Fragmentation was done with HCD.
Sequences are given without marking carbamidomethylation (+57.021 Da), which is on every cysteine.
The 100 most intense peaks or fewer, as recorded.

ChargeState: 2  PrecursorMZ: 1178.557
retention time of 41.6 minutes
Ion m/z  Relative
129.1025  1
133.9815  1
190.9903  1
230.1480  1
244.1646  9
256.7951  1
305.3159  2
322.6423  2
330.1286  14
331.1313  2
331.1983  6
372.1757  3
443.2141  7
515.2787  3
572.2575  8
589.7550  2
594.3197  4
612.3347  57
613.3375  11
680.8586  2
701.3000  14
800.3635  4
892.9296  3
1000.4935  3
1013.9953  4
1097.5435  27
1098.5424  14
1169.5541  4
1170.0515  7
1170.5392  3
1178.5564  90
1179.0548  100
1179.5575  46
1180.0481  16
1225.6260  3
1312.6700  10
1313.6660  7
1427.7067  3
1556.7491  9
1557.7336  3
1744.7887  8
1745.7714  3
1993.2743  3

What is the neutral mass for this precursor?
2355.099 Da, calculated as (m/z − 1.00728) × 2.

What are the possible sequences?
DDVIEEVEDSKPDTTAPPSSPK (secure)

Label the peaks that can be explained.
244.1646 y2
331.1983 y3
515.2787 y5
612.3347 y6
1000.4935 y10
1097.5435 y11
1225.6260 y12
1312.6700 y13
1427.7067 y14
1556.7491 y15
892.9296 y17^2
1013.9953 y19^2
330.1286 b3
443.2141 b4
572.2575 b5
701.3000 b6
800.3635 b7
1744.7887 b16
129.1025 y1-H2O
594.3197 y6-H2O
1169.5541 precursor-H2O^2
1170.0515 precursor-NH3^2
1178.5564 precursor^2
372.1757 internal IEE
331.1313 b3 M+1
613.3375 y6 M+1
1098.5424 y11 M+1
1179.0548 precursor^2 M+1
1179.5575 precursor^2 M+2
1313.6660 y13 M+1